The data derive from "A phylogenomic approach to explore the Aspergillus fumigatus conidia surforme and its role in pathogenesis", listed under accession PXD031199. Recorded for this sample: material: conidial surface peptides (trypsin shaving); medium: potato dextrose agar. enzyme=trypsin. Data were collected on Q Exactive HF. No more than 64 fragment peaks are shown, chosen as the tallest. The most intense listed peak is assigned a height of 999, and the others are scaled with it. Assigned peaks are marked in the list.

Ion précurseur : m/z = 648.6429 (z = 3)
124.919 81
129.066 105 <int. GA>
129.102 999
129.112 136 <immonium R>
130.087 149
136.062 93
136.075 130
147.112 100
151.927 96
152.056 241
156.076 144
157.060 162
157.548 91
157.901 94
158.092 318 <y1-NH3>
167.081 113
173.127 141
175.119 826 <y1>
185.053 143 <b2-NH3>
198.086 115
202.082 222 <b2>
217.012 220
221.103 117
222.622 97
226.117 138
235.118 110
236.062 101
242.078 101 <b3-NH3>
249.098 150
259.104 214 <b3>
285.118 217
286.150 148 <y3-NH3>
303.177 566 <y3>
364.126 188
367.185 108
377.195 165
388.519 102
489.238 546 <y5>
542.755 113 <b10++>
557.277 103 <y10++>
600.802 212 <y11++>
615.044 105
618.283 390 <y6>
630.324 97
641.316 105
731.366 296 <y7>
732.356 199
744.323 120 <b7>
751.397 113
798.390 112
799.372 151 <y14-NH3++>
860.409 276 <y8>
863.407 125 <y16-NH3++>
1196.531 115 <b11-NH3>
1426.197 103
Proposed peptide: SNGAERESPREIEGEGAR, 99%
Mods: none
Chemical formula: C76H126N28O32
Calculated monoisotopic mass: 1942.9093 Da
Error: -1.2 ppm
Bonds covered: 10 of 17
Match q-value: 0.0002
Precursor neutral mass: 1942.907 Da
Residues whose order the peaks leave open: S1-N2, A4-E7, P9-R10, G14-E15, G16-A17